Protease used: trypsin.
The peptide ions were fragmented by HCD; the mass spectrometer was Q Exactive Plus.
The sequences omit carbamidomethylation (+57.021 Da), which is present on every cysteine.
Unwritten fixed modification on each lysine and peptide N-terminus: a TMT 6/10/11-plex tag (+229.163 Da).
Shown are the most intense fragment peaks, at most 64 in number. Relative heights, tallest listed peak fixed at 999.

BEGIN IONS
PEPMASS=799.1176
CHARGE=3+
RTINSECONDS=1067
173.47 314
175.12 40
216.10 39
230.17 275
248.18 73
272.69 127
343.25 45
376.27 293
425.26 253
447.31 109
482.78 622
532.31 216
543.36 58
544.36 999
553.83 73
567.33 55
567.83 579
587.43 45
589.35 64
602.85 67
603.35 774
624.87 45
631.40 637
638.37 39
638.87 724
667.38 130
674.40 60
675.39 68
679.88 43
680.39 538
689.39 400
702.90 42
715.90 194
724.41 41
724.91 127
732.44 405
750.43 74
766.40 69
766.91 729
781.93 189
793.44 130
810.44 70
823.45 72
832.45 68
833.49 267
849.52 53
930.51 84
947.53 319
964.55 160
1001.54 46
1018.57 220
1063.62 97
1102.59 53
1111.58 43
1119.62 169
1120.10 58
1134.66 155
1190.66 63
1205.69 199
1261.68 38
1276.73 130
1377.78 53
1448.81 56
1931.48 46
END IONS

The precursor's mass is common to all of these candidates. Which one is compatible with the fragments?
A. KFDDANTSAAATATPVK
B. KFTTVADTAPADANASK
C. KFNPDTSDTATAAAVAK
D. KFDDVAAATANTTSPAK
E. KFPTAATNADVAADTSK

D
Matched b and y ions per candidate: 6 for A, 2 for B, 3 for C, 31 for D and 3 for E.

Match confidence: firm
Annotated peaks: 376.27 -> y1+, 447.31 -> y2+, 544.36 -> y3+, 272.69 -> y3++, 631.40 -> y4+, 732.44 -> y5+, 833.49 -> y6+, 947.53 -> y7+, 1018.57 -> y8+, 1119.62 -> y9+, 1190.66 -> y10+, 1261.68 -> y11+, 587.43 -> b1+, 849.52 -> b3+, 425.26 -> b3++, 964.55 -> b4+, 482.78 -> b4++, 1063.62 -> b5+, 532.31 -> b5++, 1134.66 -> b6+, 567.83 -> b6++, 1205.69 -> b7+, 603.35 -> b7++, 1276.73 -> b8+, 638.87 -> b8++, 1377.78 -> b9+, 689.39 -> b9++, 1448.81 -> b10+, 724.91 -> b10++, 781.93 -> b11++, 832.45 -> b12++, 930.51 -> y7-NH3+, 1001.54 -> y8-NH3+, 1102.59 -> y9-NH3+, 680.39 -> b9-H2O++, 715.90 -> b10-H2O++, 823.45 -> b12-H2O++, 793.44 -> precursor-NH3+++, 216.10 -> int(NT), 230.17 -> cleaved tag